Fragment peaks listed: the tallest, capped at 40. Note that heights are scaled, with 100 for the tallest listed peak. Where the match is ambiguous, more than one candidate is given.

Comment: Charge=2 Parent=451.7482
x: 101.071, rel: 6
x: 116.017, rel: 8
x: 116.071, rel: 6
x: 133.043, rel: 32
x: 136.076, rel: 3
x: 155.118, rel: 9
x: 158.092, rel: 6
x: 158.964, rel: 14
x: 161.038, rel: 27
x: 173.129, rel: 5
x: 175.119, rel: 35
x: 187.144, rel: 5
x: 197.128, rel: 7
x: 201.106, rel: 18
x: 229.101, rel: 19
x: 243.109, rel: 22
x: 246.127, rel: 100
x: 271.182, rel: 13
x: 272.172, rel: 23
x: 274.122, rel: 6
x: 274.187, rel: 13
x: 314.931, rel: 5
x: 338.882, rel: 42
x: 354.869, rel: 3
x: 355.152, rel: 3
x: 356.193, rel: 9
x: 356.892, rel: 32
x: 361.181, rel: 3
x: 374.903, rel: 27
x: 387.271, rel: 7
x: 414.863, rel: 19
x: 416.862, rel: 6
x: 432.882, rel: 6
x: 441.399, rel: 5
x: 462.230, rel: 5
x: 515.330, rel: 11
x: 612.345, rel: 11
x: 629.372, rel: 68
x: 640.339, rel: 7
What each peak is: y1 (175.119); y2 (274.187); y3 (387.271); y4 (515.330); y5 (629.372); b2 (274.122); y1-NH3 (158.092); y5-NH3 (612.345); a1 (133.043); a2 (246.127); int(NQ) (243.109); int(INQ) (356.193); imm(Q) (101.071)
Leading candidate: C[+57.0215]INQIVR [fairly confident] / C[+57.0215]INQLVR [doubtful]
The sequence fits with Ile and with Leu.
Monoisotopic mass: 901.4804 Da
Precursor mass error: +1.6 ppm
Share of listed intensity explained: 51%
Cleavages seen: 5 of 6
Protein: Isovaleryl-CoA dehydrogenase, mitochondrial (Ivd, P12007)
Protein positions: 134-140
Species: Rattus norvegicus
Precursor neutral mass: 901.482 Da
Termini: one end was not made by the enzyme
Residues the ladder does not order: C1-I2

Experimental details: Origin (species): Rattus norvegicus. Conditions of this sample: method: nanoLC-MS/MS, data-dependent acquisition, label-free. The digestion used trypsin.